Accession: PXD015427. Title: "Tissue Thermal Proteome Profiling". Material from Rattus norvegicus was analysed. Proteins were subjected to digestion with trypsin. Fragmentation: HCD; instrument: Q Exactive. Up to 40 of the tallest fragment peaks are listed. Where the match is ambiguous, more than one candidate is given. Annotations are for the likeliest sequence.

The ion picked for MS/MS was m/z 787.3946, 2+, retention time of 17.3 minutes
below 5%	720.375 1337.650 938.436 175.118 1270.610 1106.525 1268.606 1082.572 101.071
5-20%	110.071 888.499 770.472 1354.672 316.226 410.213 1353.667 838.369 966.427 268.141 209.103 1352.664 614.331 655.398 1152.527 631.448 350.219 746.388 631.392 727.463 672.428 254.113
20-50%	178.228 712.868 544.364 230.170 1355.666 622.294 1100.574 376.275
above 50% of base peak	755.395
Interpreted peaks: 101.071 -> imm Q, 230.170 -> whole tag, 254.113 -> b(2)-CH4SO+, 376.275 -> y(1)+, 410.213 -> b(3)-CH4SO+, 544.364 -> y(3)+, 622.294 -> b(5)-CH4SO+, 655.398 -> y(4)-NH3+, 672.428 -> y(4)+, 755.395 -> parent-CH4SO++, 838.369 -> b(7)-CH4SO+, 888.499 -> y(6)+, 966.427 -> b(8)-CH4SO+, 1082.572 -> y(8)-H2O+, 1100.574 -> y(8)+
Candidates, best first:
1. [+42.0106]-M[+15.9949]QRPDSEQPAK[+229.1629] (0.99)
Formula: C62[13C]4H109N18[15N]O23S | Backbone bonds with an ion: 5 of 10 | Order not fixed by the main ion series: M1-R3, P4-D5, S6-E7, P9-A10